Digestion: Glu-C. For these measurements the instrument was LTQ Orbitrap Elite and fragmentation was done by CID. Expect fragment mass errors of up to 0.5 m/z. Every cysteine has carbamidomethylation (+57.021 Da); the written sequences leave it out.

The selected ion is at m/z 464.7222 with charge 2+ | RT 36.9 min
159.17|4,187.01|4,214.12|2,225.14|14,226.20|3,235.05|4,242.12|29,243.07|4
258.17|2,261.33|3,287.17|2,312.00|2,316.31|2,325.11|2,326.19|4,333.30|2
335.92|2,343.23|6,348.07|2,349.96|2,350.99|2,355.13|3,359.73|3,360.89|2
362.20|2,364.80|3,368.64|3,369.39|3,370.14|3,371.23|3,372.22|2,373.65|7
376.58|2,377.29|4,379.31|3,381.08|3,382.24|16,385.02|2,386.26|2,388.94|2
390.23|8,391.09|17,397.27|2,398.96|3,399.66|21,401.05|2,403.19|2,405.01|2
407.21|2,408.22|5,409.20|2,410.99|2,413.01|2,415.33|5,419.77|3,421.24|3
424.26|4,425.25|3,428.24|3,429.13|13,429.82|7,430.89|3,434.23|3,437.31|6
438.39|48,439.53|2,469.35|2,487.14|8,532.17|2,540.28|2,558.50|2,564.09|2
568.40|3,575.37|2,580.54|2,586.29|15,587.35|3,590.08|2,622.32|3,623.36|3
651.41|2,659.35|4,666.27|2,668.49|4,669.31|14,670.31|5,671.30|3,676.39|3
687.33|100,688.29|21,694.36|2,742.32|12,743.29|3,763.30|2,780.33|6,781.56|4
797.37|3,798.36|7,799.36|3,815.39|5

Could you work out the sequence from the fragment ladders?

The precursor is at m/z 464.7222, its charge is 2+, and its neutral mass is 927.430 Da.

y series read C-terminus first; origin at water plus a proton (19.018):
y(n) 372.22: +353.20 = a gap, not read here
y(n) 487.14: +114.92 = D
y(n) 586.29: +99.15 = V
y(n) 687.33: +101.04 = T
y(n) 815.39: +128.06 = K/Q
MH+ minus the last y ion: 113.05 = L/I

b ions, from the N-terminus, starting at a proton (1.007):
b2 242.12: +241.11 = a gap, perhaps K/Q + L/I
b3 343.23: +101.11 = T

Together the steps give L(K/Q)TVD{353.20}, with each open stretch written as its mass. Leu and Ile weigh the same, so both are written L.

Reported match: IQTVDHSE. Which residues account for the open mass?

HSE accounts for the 353.20 gap (calc. 353.134).
Total: 927.430 Da calculated, 927.430 Da from the precursor.

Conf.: very strong
Ions assigned: y(3) (372.22) | y(4) (487.14) | y(5) (586.29) | y(6) (687.33) | y(7) (815.39) | b(2) (242.12) | b(3) (343.23) | y(6)-H2O (669.31) | y(7)-H2O (797.37) | y(7)-NH3 (798.36) | b(2)-NH3 (225.14) | b(3)-NH3 (326.19) | b(4)-H2O (424.26) | b(5)-NH3 (540.28) | b(6)-H2O (676.39) | b(7)-H2O++ (382.24) | y(7)-H2O++ or y(7)-NH3++ (399.66) | y(5) isotope (587.35) | y(6)-H2O isotope (670.31) | y(6) isotope (688.29) | y(7)-NH3 isotope (799.36)